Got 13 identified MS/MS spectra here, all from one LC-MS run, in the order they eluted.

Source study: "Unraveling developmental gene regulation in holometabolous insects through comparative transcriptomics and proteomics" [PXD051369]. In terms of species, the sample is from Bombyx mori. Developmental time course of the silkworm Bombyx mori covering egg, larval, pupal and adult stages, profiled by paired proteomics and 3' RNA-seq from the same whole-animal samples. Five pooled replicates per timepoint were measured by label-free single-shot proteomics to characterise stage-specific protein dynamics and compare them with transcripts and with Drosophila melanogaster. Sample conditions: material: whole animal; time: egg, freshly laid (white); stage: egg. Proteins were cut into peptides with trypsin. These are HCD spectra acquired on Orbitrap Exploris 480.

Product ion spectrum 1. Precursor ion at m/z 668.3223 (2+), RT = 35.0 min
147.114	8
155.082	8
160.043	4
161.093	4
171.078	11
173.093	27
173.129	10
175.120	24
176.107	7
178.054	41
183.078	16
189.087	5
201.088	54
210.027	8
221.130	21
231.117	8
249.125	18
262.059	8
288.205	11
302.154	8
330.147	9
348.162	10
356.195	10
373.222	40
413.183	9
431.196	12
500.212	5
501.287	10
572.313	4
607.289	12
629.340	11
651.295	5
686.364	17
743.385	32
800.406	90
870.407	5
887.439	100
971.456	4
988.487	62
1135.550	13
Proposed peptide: EAFTSGGGGAQPTR [99%]
What each peak is: 887.439 [y10], 800.406 [y9], 988.487 [y11], 201.088 [b2], 373.222 [y3], 743.385 [y8], 173.093 [a2], 175.120 [y1], 221.130 [internal FT-CO], 249.125 [internal FT], 686.364 [y7], 183.078 [b2-H2O], 1135.550 [y12], 431.196 [b4-H2O], 629.340 [y6], 171.078 [internal TS-H2O], 348.162 [b3], 356.195 [y3-NH3], 330.147 [b3-H2O], 189.087 [internal TS], 870.407 [y10-NH3], 161.093 [internal TS-CO], 971.456 [y11-NH3], 572.313 [y5]

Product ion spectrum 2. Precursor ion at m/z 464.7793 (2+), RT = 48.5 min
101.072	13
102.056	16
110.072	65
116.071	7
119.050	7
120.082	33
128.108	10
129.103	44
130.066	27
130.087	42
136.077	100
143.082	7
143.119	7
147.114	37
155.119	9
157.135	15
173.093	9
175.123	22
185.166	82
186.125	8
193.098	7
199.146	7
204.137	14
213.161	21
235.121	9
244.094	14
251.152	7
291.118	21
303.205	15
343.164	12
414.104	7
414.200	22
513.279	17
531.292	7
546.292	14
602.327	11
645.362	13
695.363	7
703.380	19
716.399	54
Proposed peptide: VIAVNEVGK [99%]
What each peak is: 185.166 [a2], 716.399 [y7], 129.103 [y1-H2O], 130.087 [y1-NH3], 147.114 [y1], 414.200 [internal AVNE], 213.161 [b2], 102.056 [immonium E], 303.205 [y3], 546.292 [y5], 204.137 [y2], 645.362 [y6], 343.164 [internal VNE], 186.125 [y2-H2O]

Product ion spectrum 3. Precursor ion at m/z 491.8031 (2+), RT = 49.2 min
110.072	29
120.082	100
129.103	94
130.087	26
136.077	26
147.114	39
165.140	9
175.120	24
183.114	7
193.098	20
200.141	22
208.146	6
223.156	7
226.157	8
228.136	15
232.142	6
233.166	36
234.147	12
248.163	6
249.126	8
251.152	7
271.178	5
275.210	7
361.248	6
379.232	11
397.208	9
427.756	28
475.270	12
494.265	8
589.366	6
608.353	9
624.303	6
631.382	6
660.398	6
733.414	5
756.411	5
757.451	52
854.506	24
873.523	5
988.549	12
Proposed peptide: KPPALDLTK [99%]
What each peak is: 129.103 [y1-H2O], 757.451 [y7], 147.114 [y1], 427.756 [y8++], 130.087 [y1-NH3], 854.506 [y8], 379.232 [y7++], 494.265 [internal PPALD], 226.157 [b2], 248.163 [y2], 208.146 [b2-H2O], 361.248 [y3], 660.398 [y6], 589.366 [y5]

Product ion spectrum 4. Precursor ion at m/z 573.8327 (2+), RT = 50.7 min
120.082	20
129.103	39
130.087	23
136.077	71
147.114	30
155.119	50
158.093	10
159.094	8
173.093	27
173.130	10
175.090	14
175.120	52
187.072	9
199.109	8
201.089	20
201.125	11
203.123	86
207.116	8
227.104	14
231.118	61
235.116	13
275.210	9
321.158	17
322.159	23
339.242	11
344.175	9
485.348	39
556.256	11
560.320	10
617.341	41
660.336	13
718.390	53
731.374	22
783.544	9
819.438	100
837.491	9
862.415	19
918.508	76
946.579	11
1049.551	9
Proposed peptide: AEYNAIPLKK [90%]
What each peak is: 136.077 [immonium Y], 485.348 [y4], 129.103 [y1-H2O], 147.114 [y1], 173.093 [a2], 130.087 [y1-NH3], 201.089 [b2], 339.242 [internal PLK], 946.579 [y8], 275.210 [y2]

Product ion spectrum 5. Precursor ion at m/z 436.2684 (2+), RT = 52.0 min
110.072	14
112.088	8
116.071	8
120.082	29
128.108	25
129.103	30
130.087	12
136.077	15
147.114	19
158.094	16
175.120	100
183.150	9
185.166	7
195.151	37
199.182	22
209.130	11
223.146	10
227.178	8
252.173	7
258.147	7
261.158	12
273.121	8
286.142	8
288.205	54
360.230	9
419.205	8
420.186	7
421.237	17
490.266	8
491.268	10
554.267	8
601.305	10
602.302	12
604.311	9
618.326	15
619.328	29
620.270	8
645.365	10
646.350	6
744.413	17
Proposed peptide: ILDAVVNK [90%]
What each peak is: 129.103 [y1-H2O], 199.182 [a2], 147.114 [y1], 130.087 [y1-NH3], 261.158 [y2], 645.365 [y6], 360.230 [y3], 227.178 [b2]

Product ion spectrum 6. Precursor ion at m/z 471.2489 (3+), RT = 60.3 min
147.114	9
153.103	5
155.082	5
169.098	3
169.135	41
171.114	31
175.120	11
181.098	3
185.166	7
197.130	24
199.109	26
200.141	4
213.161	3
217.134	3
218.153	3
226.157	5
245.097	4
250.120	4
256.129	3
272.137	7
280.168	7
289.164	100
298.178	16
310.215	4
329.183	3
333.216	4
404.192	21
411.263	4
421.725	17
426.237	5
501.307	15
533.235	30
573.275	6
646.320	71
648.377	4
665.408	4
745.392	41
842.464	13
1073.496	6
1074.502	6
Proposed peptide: LPKPWNDEDVAK [90%]
What each peak is: 147.114 [y1], 272.137 [y5-H2O++], 1074.502 [y9 iso1], 1073.496 [y9], 200.141 [y2-H2O], 218.153 [y2]

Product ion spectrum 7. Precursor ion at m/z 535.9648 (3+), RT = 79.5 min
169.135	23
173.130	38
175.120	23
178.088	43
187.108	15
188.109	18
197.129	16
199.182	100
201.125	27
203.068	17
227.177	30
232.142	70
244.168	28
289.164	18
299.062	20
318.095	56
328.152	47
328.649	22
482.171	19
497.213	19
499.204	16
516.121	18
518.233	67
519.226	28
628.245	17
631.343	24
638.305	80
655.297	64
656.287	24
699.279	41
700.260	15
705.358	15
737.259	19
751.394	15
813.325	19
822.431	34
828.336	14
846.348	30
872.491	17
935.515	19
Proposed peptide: VGVSSAGLIAIPHDNR [90%]
What each peak is: 638.305 [y5], 822.431 [y7], 175.120 [y1], 935.515 [y8], 289.164 [y2], 751.394 [y6]

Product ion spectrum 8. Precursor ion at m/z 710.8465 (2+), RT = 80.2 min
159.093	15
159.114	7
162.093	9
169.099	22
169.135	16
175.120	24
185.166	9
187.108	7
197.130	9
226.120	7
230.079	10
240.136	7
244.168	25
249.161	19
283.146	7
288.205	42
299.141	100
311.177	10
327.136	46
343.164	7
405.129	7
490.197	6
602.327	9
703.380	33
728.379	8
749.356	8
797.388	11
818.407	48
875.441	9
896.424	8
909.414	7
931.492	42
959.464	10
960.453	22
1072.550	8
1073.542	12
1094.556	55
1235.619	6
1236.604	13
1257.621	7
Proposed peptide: YYYLDTAQDLR [99%]
What each peak is: 299.141 [a2], 1094.556 [y9], 818.407 [y7], 327.136 [b2], 288.205 [y2], 931.492 [y8], 703.380 [y6], 175.120 [y1], 602.327 [y5], 1257.621 [y10], 490.197 [b3]

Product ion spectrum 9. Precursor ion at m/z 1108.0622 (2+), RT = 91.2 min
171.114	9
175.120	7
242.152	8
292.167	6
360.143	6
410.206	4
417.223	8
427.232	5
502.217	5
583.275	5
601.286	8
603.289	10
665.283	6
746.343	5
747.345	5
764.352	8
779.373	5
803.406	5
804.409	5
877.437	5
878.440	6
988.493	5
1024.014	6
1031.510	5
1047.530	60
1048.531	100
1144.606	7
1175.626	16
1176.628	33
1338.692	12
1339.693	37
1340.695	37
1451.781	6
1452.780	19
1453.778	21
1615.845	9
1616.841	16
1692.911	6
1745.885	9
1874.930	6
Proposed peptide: VAATEEYLYKPFSIGENGAR [99%]
What each peak is: 1047.530 [y10], 1175.626 [y11], 1338.692 [y12], 603.289 [y6], 171.114 [b2], 764.352 [b7], 242.152 [b3], 601.286 [b6], 417.223 [y4], 175.120 [y1], 360.143 [internal TEE], 1451.781 [y13], 583.275 [b6-H2O], 746.343 [b7-H2O], 803.406 [y8], 877.437 [b8]

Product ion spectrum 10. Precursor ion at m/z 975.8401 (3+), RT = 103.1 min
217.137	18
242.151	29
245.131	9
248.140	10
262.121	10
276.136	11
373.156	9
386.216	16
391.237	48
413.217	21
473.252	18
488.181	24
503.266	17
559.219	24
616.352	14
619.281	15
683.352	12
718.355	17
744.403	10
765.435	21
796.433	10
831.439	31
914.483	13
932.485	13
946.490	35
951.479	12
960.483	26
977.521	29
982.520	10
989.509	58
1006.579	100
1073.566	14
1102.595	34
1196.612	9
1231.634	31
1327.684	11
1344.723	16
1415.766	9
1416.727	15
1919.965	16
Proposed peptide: LPNGQTRPLDIDTLGNM[+15.9949]LESSALSPNR [90%]
What each peak is: 831.439 [y8], 960.483 [y9], 473.252 [y4], 386.216 [y3], 1073.566 [y10], 796.433 [b15++], 744.403 [y7]

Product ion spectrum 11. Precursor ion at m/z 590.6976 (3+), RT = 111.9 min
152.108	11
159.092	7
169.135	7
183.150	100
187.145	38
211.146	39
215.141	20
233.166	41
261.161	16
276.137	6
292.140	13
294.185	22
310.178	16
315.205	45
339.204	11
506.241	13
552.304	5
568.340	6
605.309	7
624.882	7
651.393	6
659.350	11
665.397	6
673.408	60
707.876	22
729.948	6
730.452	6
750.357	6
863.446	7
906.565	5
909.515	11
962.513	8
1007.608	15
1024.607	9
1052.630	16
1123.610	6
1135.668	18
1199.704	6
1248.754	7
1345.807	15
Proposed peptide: LTPLPLQTVRPFIFK [99%]
What each peak is: 673.408 [y11++], 187.145 [a2], 294.185 [y2], 215.141 [b2], 1135.668 [y9], 1007.608 [y8], 1345.807 [y11], 339.204 [internal PLQ], 624.882 [y10++], 1248.754 [y10], 730.452 [b13-NH3++], 729.948 [y12++], 651.393 [y5], 568.340 [y9++], 906.565 [y7]

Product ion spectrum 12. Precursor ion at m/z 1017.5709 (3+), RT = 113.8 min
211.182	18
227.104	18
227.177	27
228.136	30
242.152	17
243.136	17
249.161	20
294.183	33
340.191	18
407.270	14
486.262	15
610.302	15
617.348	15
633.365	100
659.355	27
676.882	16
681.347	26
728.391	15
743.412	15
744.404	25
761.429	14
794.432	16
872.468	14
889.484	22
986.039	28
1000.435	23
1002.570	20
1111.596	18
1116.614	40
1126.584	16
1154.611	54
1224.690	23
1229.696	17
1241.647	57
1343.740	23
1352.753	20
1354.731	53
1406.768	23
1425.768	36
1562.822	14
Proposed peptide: IIDSGLEKPSALQIELNLNLQQPELFK [99%]
What each peak is: 633.365 [y5], 1116.614 [y9], 294.183 [y2], 228.136 [internal LN], 227.177 [b2], 744.404 [y6-NH3], 1224.690 [b12], 1343.740 [y11], 889.484 [y7], 1352.753 [b13], 1002.570 [y8], 227.104 [internal PE], 1111.596 [b11], 340.191 [internal PEL], 1229.696 [y10], 243.136 [internal LE], 242.152 [internal LQ], 676.882 [b13++], 743.412 [y6-H2O], 728.391 [b7], 486.262 [b5], 761.429 [y6], 872.468 [y7-NH3], 407.270 [y3]

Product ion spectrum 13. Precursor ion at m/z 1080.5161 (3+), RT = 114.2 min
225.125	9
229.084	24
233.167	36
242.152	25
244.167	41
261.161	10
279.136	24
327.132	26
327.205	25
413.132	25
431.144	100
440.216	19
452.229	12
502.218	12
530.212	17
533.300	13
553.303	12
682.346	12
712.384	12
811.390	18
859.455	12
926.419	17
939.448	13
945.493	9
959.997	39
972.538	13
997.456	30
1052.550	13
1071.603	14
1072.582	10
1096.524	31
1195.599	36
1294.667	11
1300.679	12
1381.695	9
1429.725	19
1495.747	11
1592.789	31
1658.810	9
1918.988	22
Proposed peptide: [+42.0106]-ADSDVPNDILEEQLYNSVVVADYDSAVEK [90%]
What each peak is: 431.144 [b4], 1195.599 [y11], 1096.524 [y10], 997.456 [y9], 327.132 [internal PND], 413.132 [b4-H2O], 242.152 [internal QL], 229.084 [b2], 440.216 [internal PNDI], 811.390 [y7], 926.419 [y8], 530.212 [b5], 533.300 [y5], 502.218 [a5], 682.346 [y13-H2O++], 553.303 [internal PNDIL], 1495.747 [y14], 1294.667 [y12], 1658.810 [y15], 1381.695 [y13]